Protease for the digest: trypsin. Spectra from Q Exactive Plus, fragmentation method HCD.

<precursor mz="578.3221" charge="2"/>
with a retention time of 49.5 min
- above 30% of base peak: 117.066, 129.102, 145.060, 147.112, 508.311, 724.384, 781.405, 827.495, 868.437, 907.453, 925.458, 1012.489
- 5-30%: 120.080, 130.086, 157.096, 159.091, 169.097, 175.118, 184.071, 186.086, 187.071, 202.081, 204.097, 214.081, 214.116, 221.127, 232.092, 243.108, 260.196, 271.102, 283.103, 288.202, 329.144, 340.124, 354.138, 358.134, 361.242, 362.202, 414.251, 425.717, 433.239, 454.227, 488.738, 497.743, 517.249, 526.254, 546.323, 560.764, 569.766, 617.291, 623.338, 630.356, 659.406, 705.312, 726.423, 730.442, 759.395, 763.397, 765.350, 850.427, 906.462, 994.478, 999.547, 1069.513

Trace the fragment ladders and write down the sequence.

Precursor m/z = 578.3221, charge = 2+, neutral mass = 1154.630 Da.

Take water plus a proton (19.018) as the start and read the y series from the C-terminus:
y1 147.112: +128.094 = K
y(n) 362.202: +215.090 = a gap, perhaps N + T, or Q + S
y(n) 433.239: +71.037 = A
y(n) 546.323: +113.084 = L/I
y(n) 659.406: +113.083 = L/I
y(n) 730.442: +71.036 = A
y(n) 827.495: +97.053 = P
y(n) 999.547: +172.052 = a gap, perhaps D + G
How far from the last y ion to MH+? 156.09 = a gap, perhaps R, or G + V

b series, N-terminal end first, starting from the mass of a proton (1.007):
b(n) 157.096: +156.089 = a gap, perhaps R, or G + V
b(n) 214.116: +57.020 = G
b(n) 329.144: +115.028 = D

These steps get as far as <156.089>GDPALLA<215.090>K, leaving the gaps open. Read L as L or I.

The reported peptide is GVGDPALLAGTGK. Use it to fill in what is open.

- GV: calculated 156.090, observed 156.089
- GTG: calculated 215.091, observed 215.090
Calculated mass 1154.630 Da; observed 1154.630 Da.

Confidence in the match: 0.99
Labelled peaks: a2 = 129.102; y1-NH3 = 130.086; y1 = 147.112; b2 = 157.096; b3 = 214.116; b4 = 329.144; y4 = 362.202; y9++ = 414.251; y5 = 433.239; y6 = 546.323; y7 = 659.406; y8 = 730.442; y9 = 827.495; y11 = 999.547